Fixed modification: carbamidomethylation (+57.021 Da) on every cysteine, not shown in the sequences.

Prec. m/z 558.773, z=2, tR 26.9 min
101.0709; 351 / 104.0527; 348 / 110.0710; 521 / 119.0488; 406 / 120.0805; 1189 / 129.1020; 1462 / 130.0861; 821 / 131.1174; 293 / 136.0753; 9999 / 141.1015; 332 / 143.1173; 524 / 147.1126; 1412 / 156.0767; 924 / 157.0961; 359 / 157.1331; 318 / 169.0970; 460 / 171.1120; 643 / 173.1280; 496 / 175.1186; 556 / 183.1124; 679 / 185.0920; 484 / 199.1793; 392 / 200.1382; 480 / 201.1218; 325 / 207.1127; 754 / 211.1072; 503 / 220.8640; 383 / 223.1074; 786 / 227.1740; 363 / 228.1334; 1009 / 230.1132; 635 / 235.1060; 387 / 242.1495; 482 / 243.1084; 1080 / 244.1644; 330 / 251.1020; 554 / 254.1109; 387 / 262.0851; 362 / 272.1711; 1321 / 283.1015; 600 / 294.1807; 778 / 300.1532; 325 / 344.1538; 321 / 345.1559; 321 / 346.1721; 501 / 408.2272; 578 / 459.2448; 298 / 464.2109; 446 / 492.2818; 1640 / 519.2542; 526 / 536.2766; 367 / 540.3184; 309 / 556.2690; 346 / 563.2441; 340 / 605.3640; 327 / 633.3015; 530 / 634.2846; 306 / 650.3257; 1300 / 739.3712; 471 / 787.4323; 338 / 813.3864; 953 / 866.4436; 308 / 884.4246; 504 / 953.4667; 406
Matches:
1) YSNM[+15.9949]IPTFK, almost certain
Modifications: oxidation on M4
Chemical formula: C51H77N11O15S
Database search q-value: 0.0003
Precursor neutral mass: 1115.531 Da
Order not fixed by the main ion series: N3-M4, P6-T7
Ion assignments:
101.0709; 351 "?" / 104.0527; 348 "M immonium" / 110.0710; 521 "?" / 119.0488; 406 "?" / 120.0805; 1189 "F immonium" / 129.1020; 1462 "y1-H2O" / 130.0861; 821 "y1-NH3" / 131.1174; 293 "?" / 136.0753; 9999 "Y immonium" / 141.1015; 332 "?" / 143.1173; 524 "?" / 147.1126; 1412 "y1" / 156.0767; 924 "?" / 157.0961; 359 "?" / 157.1331; 318 "?" / 169.0970; 460 "?" / 171.1120; 643 "?" / 173.1280; 496 "?" / 175.1186; 556 "?" / 183.1124; 679 "?" / 185.0920; 484 "?" / 199.1793; 392 "?" / 200.1382; 480 "?" / 201.1218; 325 "?" / 207.1127; 754 "?" / 211.1072; 503 "?" / 220.8640; 383 "?" / 223.1074; 786 "a2" / 227.1740; 363 "?" / 228.1334; 1009 "?" / 230.1132; 635 "?" / 235.1060; 387 "?" / 242.1495; 482 "?" / 243.1084; 1080 "?" / 244.1644; 330 "?" / 251.1020; 554 "b2" / 254.1109; 387 "?" / 262.0851; 362 "internal NM[+15.9949]" / 272.1711; 1321 "?" / 283.1015; 600 "?" / 294.1807; 778 "y2" / 300.1532; 325 "?" / 344.1538; 321 "?" / 345.1559; 321 "?" / 346.1721; 501 "?" / 408.2272; 578 "?" / 459.2448; 298 "?" / 464.2109; 446 "?" / 492.2818; 1640 "y4" / 519.2542; 526 "?" / 536.2766; 367 "?" / 540.3184; 309 "?" / 556.2690; 346 "?" / 563.2441; 340 "?" / 605.3640; 327 "y5" / 633.3015; 530 "?" / 634.2846; 306 "?" / 650.3257; 1300 "?" / 739.3712; 471 "?" / 787.4323; 338 "?" / 813.3864; 953 "?" / 866.4436; 308 "y7" / 884.4246; 504 "?" / 953.4667; 406 "y8"

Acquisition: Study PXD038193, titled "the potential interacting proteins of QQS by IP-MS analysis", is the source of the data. The sample under study is from Arabidopsis thaliana. The sample: material: anthers; time: flower stage 12-15; genotype: QQS overexpression (35S:QQS-Flag); extract: anti-FLAG immunoprecipitation. Proteins were cut into peptides with trypsin. Mass spectrometer LTQ, fragmentation HCD.